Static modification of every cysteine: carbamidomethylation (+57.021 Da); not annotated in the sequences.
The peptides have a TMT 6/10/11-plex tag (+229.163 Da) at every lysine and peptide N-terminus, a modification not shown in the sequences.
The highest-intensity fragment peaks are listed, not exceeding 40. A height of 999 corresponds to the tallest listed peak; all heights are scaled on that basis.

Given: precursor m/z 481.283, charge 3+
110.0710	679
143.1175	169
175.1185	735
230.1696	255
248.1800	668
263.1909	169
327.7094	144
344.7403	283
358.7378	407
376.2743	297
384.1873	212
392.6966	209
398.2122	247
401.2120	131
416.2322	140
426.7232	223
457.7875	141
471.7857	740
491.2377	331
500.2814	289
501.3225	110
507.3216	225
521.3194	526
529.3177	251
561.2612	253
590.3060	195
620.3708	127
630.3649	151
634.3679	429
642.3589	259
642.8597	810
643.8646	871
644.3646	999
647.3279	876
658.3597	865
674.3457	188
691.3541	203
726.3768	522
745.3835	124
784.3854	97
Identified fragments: y1 +R 175.12 | y3 +PE 401.21 | y4 +V 500.28 | y6 +PE 726.38 | b2^2 +KE 358.74 | b4^2 +PE 471.79 | b5^2 +V 521.32 | b7^2 +PE 634.37 | y3-17 384.19 | tag ion 230.17
Proposed sequence: KEPEVPER (0.98)
Mods: only the fixed ones
Chemical formula: C58[13C]8H110N14[15N]2O19
Backbone bonds with an ion: 4 of 7
Protein: Endodeoxyribonuclease-like protein (CTHT_0007060, G0RYK9)

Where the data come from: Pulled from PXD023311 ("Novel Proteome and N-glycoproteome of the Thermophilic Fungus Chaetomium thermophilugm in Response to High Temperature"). Species: Thermochaetoides thermophila. Sample conditions: strain: CGMCC 3.17990; material: mycelium; medium: CCM medium; time: 3 days growth; temperature: 30, 50 and 55 °C mixed in one TMT set; fraction: 7. The sample was digested using trypsin. Recorded with HCD fragmentation (instrument: Q Exactive Plus).